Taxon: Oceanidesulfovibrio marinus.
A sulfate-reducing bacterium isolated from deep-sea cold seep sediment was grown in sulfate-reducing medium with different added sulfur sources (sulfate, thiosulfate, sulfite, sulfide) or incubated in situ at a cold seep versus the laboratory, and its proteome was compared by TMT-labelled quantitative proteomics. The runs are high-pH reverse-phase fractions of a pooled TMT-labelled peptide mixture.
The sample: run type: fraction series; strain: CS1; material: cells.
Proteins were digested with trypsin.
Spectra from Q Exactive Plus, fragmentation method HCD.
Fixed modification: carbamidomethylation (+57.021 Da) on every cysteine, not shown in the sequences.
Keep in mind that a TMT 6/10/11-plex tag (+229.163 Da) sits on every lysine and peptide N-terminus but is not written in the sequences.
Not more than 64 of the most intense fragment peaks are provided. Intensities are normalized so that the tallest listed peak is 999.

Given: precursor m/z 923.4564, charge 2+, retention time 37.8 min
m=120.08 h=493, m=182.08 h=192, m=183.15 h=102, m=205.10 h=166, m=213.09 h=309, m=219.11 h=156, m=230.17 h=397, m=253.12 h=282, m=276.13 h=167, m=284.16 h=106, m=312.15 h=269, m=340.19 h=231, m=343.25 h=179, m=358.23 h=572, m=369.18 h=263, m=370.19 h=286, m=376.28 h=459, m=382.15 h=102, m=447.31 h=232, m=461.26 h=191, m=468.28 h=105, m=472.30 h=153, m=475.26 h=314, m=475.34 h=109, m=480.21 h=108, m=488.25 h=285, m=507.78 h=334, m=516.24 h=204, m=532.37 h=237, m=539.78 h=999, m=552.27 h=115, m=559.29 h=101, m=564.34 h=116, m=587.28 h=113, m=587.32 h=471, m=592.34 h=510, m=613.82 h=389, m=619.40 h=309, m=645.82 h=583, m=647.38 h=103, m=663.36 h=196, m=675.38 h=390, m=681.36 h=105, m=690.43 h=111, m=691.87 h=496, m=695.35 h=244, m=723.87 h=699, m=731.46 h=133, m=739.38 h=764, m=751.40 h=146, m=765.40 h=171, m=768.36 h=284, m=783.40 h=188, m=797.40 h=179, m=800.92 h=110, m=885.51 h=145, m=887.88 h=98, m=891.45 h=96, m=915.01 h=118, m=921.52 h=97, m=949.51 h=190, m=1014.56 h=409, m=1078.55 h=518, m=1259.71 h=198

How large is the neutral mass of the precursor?
1844.898 Da, i.e. (m/z − 1.00728) × 2.

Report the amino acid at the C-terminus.
Y (tyrosine).

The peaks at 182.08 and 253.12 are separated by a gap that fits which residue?
The distance between the peaks is 71.04, which fits the residue mass of alanine (A), 71.04.

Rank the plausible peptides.
QPHM[+15.9949]PIEPDVGFAY
Match probability: 99%
Other possibilities: n/a

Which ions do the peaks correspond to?
  120.08 imm F
  182.08 y1
  230.17 whole tag
  253.12 y2
  276.13 int(GFA)
  312.15 int(PDV)
  340.19 int(PIE)
  358.23 b1
  369.18 int(PDVG)
  382.15 int(PHM[+15.9949])
  516.24 int(PDVGF)
  539.78 b7++
  552.27 int(PIEPD)
  564.34 a3
  587.28 int(PDVGFA)
  592.34 b3
  645.82 b9++
  675.38 b4-CH4SO
  695.35 b10++
  723.87 b11++
  739.38 b4
  768.36 y7
  797.40 b12++
  885.51 b6-CH4SO
  891.45 prec-CH4SO++
  921.52 a6
  949.51 b6
  1014.56 b7-CH4SO
  1078.55 b7